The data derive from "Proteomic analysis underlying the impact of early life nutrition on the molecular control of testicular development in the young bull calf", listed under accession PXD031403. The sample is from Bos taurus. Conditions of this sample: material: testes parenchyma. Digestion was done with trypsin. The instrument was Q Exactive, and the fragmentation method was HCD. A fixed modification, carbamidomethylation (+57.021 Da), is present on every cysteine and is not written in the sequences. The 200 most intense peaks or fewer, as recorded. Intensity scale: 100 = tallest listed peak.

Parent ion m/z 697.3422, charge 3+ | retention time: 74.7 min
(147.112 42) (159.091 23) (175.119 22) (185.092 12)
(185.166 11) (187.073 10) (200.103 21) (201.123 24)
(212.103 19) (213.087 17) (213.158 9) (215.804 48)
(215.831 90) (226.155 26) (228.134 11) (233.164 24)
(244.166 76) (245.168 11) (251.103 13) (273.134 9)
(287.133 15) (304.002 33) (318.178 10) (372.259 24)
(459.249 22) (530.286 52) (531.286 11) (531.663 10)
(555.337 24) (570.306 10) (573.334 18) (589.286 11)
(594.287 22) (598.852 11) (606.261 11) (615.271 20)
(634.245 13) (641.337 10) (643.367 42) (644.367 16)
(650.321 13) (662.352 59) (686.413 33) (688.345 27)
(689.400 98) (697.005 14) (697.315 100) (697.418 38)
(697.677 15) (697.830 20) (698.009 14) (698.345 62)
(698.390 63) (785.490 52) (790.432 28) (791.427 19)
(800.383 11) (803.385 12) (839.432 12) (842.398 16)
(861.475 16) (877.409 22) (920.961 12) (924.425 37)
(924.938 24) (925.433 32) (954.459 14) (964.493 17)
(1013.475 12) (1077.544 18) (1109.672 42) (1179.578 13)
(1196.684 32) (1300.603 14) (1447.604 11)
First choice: VIGHYAGEDATDAFLAFHR (0.99)
Modifications: none
Precursor error: +1.4 ppm
Share of listed intensity explained: 21%
Bonds covered: 11 of 18
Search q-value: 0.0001
Protein: Acyl-CoA 6-desaturase (FADS2, A4FV48)
Location: 59-77
Organism: Bos taurus
Measured neutral mass: 2089.005 Da
Residues the ladder does not order: V1-I2, G3-H4, G7-A10, T11-D12, F17-H18
Annotation:
- 175.12: y1
- 185.17: a2
- 213.16: b2
- 459.25: y3
- 530.29: y4
- 531.29: y4 13C
- 570.31: b5
- 606.26: b12-H2O(2+)
- 615.27: b12(2+)
- 641.34: b6
- 643.37: y5
- 644.37: y5 13C
- 790.43: y6
- 842.40: y15(2+)
- 861.48: y7
- 924.43: b9-H2O
- 925.43: b9-H2O 13C
- 1013.48: b10
- 1077.54: y9
- 1300.60: b13